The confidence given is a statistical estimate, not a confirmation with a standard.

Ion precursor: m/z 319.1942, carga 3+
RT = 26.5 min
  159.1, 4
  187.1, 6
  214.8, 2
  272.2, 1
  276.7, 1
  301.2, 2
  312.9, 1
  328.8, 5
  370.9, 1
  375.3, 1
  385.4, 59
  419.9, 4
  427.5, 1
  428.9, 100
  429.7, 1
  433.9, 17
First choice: VSLLDRPR, 99%
Modifications: none
Molecular formula: C41H74N14O12
Calculated mass: 954.5611 Da
Precursor error: -0.3 ppm
Intensity explained: 87%
Bonds covered: 4 of 7
Observed mass: 954.561 Da
Residues the ladder does not order: L4-D5, R6-R8
Peak identities:
a2	159.1
b2	187.1
y3++	214.8
y5++	328.8
y6++	385.4
y7-H2O++	419.9
y7++	428.9

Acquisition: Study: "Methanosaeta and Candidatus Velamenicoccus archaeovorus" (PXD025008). The sample: run type: fraction series; organism: Methanosaeta and Candidatus Velamenicoccus archaeovorus (enrichment culture); material: cells; medium: methanogenic medium with limonene as carbon source; extract: 10 000 S pellet (10kS cells); fraction: gel slice 01. enzyme=trypsin. Recorded with CID fragmentation (instrument: LTQ Orbitrap Velos). Fragment masses are of low resolution, good to about 0.5 m/z.